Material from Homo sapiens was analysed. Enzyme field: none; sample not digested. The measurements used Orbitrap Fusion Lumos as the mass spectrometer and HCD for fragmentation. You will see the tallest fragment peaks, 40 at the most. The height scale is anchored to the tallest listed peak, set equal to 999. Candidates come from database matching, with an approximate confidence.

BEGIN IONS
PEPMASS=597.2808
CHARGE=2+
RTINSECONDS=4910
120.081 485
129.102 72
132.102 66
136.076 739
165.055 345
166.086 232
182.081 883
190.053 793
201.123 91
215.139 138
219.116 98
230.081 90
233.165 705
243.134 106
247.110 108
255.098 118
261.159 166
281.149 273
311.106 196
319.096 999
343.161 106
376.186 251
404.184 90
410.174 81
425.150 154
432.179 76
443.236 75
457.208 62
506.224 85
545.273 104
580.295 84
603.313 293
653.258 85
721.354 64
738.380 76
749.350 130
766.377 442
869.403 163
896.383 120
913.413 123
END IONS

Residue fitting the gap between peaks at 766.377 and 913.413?
They sit 147.036 apart, and that matches methionine (M) with oxidation (residue mass 147.035).

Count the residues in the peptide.
A total of 9 residues.

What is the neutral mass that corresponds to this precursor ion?
It is 1192.547 Da, since (m/z − 1.00728) × 2 gives that value.

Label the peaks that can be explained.
120.081 imm(F)
136.076 imm(Y)
182.081 y1
219.116 internal M[+15.9949]V-CO
233.165 a2
247.110 internal M[+15.9949]V
261.159 b2
281.149 y2
311.106 internal YM[+15.9949]
343.161 internal DLN
376.186 b3
410.174 y3-H2O
425.150 internal NYM[+15.9949]
506.224 internal DLNY
603.313 b5
738.380 a6
749.350 b6-NH3
766.377 b6
869.403 y7-CH4SO
896.383 b7-NH3
913.413 b7

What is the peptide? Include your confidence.
1. FIDLNYM[+15.9949]VY, 0.99

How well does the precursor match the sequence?
The m/z should be 597.2810 in theory, so the error is -0.3 ppm.

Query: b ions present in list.
b2, b3, b5, b6 and b7.

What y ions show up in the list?
y1 and y2.

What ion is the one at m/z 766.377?
The ion b6 accounts for m/z 766.377: the first 6 residues (FIDLNY), charge 1+.